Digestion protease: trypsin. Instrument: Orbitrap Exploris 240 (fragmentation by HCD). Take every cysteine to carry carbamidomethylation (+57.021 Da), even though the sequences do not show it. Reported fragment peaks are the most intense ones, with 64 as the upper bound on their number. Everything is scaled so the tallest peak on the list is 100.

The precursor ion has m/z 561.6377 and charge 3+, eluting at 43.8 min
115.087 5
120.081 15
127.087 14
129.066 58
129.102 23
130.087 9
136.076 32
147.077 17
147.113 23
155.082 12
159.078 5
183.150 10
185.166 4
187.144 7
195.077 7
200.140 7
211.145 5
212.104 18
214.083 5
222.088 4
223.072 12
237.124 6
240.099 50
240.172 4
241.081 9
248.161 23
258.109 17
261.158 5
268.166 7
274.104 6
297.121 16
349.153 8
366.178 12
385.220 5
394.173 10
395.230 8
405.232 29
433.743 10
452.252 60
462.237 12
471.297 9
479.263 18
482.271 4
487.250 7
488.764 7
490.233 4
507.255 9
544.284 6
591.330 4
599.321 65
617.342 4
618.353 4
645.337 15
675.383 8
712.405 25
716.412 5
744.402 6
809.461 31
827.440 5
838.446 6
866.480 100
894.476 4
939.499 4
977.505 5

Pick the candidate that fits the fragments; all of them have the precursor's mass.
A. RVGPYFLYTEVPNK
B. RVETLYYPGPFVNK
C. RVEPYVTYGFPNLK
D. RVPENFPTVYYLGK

Answer: C
Compare the matched b and y ions: 3 for A, 4 for B, 10 for C and 3 for D.

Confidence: 99%
Fragment annotation: 120.081 b2-NH3++ | 129.102 y1-H2O | 130.087 y1-NH3 | 136.076 imm(Y) | 147.113 y1 | 385.220 b3 | 471.297 y4 | 482.271 b4 | 617.342 a5 | 618.353 y5 | 645.337 b5 | 675.383 y6 | 716.412 a6 | 744.402 b6 | 827.440 b7-H2O | 838.446 y7 | 939.499 y8
Looks chimeric with: EQGPLFGFTK, 2+, precursor 562.29. Ions: 248.161 y2 | 258.109 b2 | 395.230 y3 | 452.252 y4 | 599.321 y5 | 712.405 y6 | 809.461 y7 | 866.480 y8